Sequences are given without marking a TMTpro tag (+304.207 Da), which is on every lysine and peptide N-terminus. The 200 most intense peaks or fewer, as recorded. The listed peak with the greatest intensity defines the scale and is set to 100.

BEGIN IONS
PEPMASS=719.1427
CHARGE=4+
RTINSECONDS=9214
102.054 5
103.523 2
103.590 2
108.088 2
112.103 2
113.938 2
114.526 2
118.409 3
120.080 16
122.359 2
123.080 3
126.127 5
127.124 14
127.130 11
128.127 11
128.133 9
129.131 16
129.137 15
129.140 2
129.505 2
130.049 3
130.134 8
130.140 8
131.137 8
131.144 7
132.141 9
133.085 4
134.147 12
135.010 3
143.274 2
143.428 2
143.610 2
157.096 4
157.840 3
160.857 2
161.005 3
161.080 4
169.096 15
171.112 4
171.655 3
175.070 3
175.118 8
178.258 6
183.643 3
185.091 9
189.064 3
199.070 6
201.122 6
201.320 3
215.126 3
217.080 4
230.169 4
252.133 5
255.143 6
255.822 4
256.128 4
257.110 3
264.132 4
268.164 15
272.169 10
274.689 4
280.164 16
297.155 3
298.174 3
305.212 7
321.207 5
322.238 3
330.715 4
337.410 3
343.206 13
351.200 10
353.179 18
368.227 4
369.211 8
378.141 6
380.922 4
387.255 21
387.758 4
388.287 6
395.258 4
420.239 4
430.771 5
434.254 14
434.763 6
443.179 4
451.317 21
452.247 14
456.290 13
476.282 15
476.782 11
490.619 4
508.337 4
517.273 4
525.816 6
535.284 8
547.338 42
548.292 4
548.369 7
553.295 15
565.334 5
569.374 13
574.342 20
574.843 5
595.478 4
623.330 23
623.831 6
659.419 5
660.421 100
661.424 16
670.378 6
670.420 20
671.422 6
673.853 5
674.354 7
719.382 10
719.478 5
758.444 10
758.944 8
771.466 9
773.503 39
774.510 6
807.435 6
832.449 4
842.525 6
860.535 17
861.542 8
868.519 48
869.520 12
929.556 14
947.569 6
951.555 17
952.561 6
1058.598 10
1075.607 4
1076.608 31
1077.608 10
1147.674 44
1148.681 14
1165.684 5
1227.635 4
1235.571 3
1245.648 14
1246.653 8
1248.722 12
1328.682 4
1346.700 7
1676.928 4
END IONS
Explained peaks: y1 at 175.118; y2 at 272.169; y3 at 343.206; y4 at 456.290; y5 at 569.374; y6 at 670.420; y7 at 771.466; y8 at 868.519; y8(2+) at 434.763; y11 at 1245.648; y11(2+) at 623.330; y12 at 1346.700; y12(2+) at 673.853; y15(2+) at 807.435; b1 at 434.254; b2 at 547.338; b3 at 660.421; b4 at 773.503; b5 at 860.535; b6 at 947.569; b7 at 1076.608; y2-NH3 at 255.143; y9-H3PO4 at 951.555; y9-H3PO4(2+) at 476.282; y10-H3PO4(2+) at 525.816; y11-H3PO4 at 1147.674; y11-H2O at 1227.635; y11-H3PO4(2+) at 574.342; y12-H3PO4 at 1248.722; y12-H2O at 1328.682; y15-H3PO4(2+) at 758.444; b5-H2O at 842.525; b6-H2O at 929.556; b7-H2O at 1058.598; PS-CO internal at 157.096; PA internal at 169.096; AV internal at 171.112; SS internal at 175.070; PS internal at 185.091; SE-H2O internal at 199.070; LS internal at 201.122; SE internal at 217.080; SPA internal at 256.128; PAV internal at 268.164; VTP-H2O internal at 280.164; VTP internal at 298.174; PSPA internal at 353.179; PAVT internal at 369.211; PVT(+79.97) internal at 378.141; PSPAV internal at 452.247; PSPAVT internal at 553.295; PAVTPV internal at 565.334; imm. E at 102.054; tag ion at 305.212; reporter at 126.127; reporter at 127.124; reporter at 127.130; reporter at 128.127; reporter at 128.133; reporter at 129.131; reporter at 129.137; reporter at 129.140; reporter at 130.134; reporter at 130.140; reporter at 131.137; reporter at 131.144; reporter at 132.141; reporter at 134.147; y9-H3PO4(2+)+i at 476.782; y11-H3PO4(2+)+i at 574.843; y11(2+)+i at 623.831; b3+i at 661.424; y6+i at 671.422; y12(2+)+i at 674.354; y15-H3PO4(2+)+i at 758.944; b4+i at 774.510; b5+i at 861.542; y8+i at 869.520; y9-H3PO4+i at 952.561; b7+i at 1077.608; y11-H3PO4+i at 1148.681; y11+i at 1246.653
Leading candidate: ELILSSEPSPAVTPVT(+79.97)PTTLIAPR [99%]
Elemental formula: C120[13C]7H215N28[15N]2O42P
Precursor error: -3.7 ppm
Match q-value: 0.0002
Observed mass: 2872.542 Da
Order not shown by the fragments: P8-S9, P10-V12, P14-T16

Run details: Sample conditions: fraction: 5. Peptides were generated by digestion with trypsin. The fragmentation method was HCD.